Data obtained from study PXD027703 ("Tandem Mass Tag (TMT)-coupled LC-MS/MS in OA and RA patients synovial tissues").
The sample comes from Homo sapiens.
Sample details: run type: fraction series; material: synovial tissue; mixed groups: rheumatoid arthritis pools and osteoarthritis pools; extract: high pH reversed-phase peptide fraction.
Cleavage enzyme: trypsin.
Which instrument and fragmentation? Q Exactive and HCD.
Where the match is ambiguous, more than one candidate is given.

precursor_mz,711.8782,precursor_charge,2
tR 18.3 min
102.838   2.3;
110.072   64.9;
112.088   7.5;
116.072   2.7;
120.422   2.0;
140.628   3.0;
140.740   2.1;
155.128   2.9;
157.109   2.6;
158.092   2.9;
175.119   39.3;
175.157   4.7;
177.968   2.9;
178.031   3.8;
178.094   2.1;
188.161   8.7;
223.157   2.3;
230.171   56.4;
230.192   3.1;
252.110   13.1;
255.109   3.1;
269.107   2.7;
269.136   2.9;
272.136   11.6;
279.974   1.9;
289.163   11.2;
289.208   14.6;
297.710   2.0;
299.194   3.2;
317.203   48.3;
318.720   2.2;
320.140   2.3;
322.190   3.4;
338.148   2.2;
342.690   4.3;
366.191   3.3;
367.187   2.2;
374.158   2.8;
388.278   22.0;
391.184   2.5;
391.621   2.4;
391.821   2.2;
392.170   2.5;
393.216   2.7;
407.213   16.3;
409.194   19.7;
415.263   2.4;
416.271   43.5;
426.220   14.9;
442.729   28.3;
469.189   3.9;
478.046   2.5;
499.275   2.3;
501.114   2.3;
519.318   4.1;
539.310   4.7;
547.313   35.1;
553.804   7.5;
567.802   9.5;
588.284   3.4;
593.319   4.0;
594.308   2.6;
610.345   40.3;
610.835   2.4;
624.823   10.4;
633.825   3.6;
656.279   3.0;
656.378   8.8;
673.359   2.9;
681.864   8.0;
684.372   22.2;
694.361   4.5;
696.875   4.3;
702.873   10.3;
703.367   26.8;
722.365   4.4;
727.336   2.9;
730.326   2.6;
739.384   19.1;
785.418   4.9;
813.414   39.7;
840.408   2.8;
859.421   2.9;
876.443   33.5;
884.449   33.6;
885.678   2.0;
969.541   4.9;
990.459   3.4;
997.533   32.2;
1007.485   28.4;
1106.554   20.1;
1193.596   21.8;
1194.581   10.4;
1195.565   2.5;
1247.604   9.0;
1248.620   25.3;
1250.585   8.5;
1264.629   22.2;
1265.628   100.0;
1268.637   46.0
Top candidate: (+229.16)-SVMHEALHNR
Estimated confidence: 99%
PTMs: a TMT 6/10/11-plex tag on the N-terminus
Molecular formula: C57[13C]4H100N19[15N]O17S
Calculated mass: 1421.7401 Da
Precursor mass error: +1.3 ppm
Explained intensity: 68%
Bonds covered: 9 of 9
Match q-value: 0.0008
Source protein: Immunoglobulin heavy constant gamma 3 (IGHG3, P01860)
Residues: 356-365
Organism: Homo sapiens
Precursor neutral mass: 1421.742 Da
Residues whose order the peaks leave open: none
Matched peaks: 110.072 -> immonium H | 112.088 -> immonium R-NH3 | 157.109 -> y1-H2O | 158.092 -> y1-NH3 | 175.119 -> y1 | 230.171 -> intact tag | 252.110 -> internal HN | 269.107 -> internal MH | 272.136 -> y2-NH3 | 289.163 -> y2 | 289.208 -> a1 | 317.203 -> b1 | 322.190 -> internal ALH | 338.148 -> internal HEA | 388.278 -> a2 | 407.213 -> b5 2+ | 409.194 -> y3-NH3 | 416.271 -> b2 | 426.220 -> y3 | 442.729 -> b6 2+ | 469.189 -> internal MHEA | 499.275 -> b7 2+ | 519.318 -> a3 | 539.310 -> y4 | 547.313 -> b3 | 567.802 -> b8 2+ | 593.319 -> y5-NH3 | 610.345 -> y5 | 624.823 -> b9 2+ | 656.378 -> a4 | 684.372 -> b4 | 702.873 -> precursor-H2O 2+ | 703.367 -> precursor-NH3 2+ | 722.365 -> y6-NH3 | 739.384 -> y6 | 785.418 -> a5 | 813.414 -> b5 | 859.421 -> y7-NH3 | 876.443 -> y7 | 884.449 -> b6 | 969.541 -> a7 | 990.459 -> y8-NH3 | 997.533 -> b7 | 1007.485 -> y8 | 1106.554 -> y9